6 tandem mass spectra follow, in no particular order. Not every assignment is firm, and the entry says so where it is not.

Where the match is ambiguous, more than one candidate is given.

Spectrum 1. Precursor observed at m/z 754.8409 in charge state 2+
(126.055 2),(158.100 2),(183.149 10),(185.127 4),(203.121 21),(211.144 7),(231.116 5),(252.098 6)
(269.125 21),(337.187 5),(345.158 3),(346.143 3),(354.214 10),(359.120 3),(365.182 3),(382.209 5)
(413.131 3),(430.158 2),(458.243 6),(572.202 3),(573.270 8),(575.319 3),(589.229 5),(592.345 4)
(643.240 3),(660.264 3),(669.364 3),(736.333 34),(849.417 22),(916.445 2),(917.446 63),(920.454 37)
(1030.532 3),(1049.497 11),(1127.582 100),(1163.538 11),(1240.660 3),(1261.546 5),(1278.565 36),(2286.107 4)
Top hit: GM[Oxidation]PTGEAMVAFESR[Label:13C(6)15N(4)] [85%]
PTMs: oxidation on M2 and a heavy SILAC label on R14
Mass error: -0.1 ppm
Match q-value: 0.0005
Source protein: RNA-binding protein 12 (RBM12, Q9NTZ6)
Fragment ions: 185.127 [y1 +R[Label:13C(6)15N(4)]], 849.417 [y7], 920.454 [y8 +A], 1049.497 [y9 +E], 589.229 [b6], 660.264 [b7 +A]

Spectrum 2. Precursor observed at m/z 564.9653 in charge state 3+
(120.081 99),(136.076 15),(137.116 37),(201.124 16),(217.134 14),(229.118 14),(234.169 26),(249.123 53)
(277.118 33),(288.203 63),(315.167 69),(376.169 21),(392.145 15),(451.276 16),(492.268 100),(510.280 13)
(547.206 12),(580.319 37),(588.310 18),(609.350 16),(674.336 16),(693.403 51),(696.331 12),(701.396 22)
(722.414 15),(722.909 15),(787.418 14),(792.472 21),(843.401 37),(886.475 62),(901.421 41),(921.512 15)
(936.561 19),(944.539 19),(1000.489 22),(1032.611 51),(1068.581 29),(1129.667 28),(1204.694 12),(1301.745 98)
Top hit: FEDPK[Label:13C(6)15N(2)]FEVIEK[Label:13C(6)15N(2)]PQA [99%]
PTMs: a heavy SILAC label on K5 and a heavy SILAC label on K11
Mass error: -0.0 ppm
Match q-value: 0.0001
Source protein: ATP synthase peripheral stalk subunit F6, mitochondrial (ATP5PF, P18859)
Fragment ions: 315.167 [y3 +PQA], 451.276 [y4 +K[Label:13C(6)15N(2)]], 580.319 [y5 +E], 693.403 [y6 +I], 792.472 [y7 +V], 921.512 [y8 +E], 1068.581 [y9 +F], 1204.694 [y10 +K[Label:13C(6)15N(2)]], 1301.745 [y11 +P], 277.118 [b2 +FE], 392.145 [b3 +D], 901.421 [b7], 1000.489 [b8 +V], 249.123 [a2], 201.124 [internal-EV-28], 229.118 [internal-EV], 234.169 [internal-PK[Label:13C(6)15N(2)]], 510.280 [internal-PK[Label:13C(6)15N(2)]FE], 609.350 [internal-PK[Label:13C(6)15N(2)]FEV], 120.081 [imm. F]

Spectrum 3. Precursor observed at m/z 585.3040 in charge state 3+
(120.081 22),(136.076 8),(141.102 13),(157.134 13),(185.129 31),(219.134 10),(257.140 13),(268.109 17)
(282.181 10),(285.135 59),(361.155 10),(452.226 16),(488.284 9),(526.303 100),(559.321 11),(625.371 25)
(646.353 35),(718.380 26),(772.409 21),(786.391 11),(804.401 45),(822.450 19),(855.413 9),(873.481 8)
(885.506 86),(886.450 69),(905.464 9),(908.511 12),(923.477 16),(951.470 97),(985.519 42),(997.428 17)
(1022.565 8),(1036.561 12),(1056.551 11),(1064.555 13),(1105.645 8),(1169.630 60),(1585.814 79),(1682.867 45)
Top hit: APPNATLEHFYLTSGK[Label:13C(6)15N(2)] [60%] / APPTPGQPAAPPGSQGAPR [15%]
Fragment ions, assuming the first: 1585.814 [y14], 1682.867 [y15 +P], 141.102 [a2], 120.081 [imm. F], 136.076 [imm. Y]

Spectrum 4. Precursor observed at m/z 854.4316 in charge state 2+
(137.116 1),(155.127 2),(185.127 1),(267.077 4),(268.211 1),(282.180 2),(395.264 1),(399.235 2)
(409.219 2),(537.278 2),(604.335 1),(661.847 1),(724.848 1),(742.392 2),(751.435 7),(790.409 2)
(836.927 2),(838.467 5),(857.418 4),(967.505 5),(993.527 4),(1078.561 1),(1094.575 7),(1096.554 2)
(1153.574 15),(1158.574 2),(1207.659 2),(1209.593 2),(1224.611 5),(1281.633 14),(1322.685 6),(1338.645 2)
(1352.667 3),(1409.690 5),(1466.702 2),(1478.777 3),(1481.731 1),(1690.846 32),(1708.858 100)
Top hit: GLGAGAGAGEESPATSLPR[Label:13C(6)15N(4)] [99%]
PTMs: a heavy SILAC label on R19
Mass error: +1.4 ppm
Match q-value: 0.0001
Source protein: Membrane-associated progesterone receptor component 2 (PGRMC2, O15173)
Fragment ions: 185.127 [y1 +R[Label:13C(6)15N(4)]], 282.180 [y2 +P], 395.264 [y3 +L], 751.435 [y7], 838.467 [y8 +S], 967.505 [y9 +E], 1096.554 [y10 +E], 1153.574 [y11 +G], 1224.611 [y12 +A], 1281.633 [y13 +G], 1352.667 [y14 +A], 1409.690 [y15 +G], 409.219 [b6-18], 537.278 [b8-18]

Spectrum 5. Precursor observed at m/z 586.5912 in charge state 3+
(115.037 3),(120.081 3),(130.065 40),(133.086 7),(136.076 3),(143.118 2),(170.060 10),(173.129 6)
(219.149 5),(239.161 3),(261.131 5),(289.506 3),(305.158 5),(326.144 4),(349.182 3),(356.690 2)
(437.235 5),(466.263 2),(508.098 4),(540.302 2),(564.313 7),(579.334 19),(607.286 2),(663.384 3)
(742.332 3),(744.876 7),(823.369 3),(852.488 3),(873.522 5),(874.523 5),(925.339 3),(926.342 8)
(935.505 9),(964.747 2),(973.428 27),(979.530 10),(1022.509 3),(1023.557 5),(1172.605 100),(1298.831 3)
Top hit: MDHSDSQWLADTWR[Label:13C(6)15N(4)] [40%]
Fragment ions: 1172.605 [y9]

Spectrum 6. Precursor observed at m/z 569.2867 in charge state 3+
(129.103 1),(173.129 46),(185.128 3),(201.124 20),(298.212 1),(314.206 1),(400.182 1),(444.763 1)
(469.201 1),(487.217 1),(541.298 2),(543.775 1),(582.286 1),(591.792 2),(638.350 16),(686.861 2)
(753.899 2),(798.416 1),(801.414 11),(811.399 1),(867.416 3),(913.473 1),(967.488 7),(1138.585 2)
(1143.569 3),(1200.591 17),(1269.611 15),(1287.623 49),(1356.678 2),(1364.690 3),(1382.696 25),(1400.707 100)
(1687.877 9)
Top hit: AIMDR[Label:13C(6)15N(4)]M[Oxidation]NK[Label:13C(6)15N(2)]DNNALR[Label:13C(6)15N(4)] [45%] / AIM[Oxidation]DR[Label:13C(6)15N(4)]MNK[Label:13C(6)15N(2)]DNNALR[Label:13C(6)15N(4)] [10%]
Fragment ions, assuming the first: 298.212 [y2 +LR[Label:13C(6)15N(4)]], 638.350 [y10^2], 185.128 [b2 +AI], 686.861 [y11-18^2]

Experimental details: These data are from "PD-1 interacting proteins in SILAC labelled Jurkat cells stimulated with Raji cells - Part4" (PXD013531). Sample from Homo sapiens. The sample: strain: Jurkat T cells with heavy-labelled Raji B cells; material: PD-1-OST affinity-purified complexes from cell lysate; extract: Strep-Tactin affinity purification. The digestion used trypsin. These spectra were measured on Orbitrap Fusion Lumos. These are deconvoluted peaks, so an ion of higher charge, the precursor included, can appear at its 1+ m/z.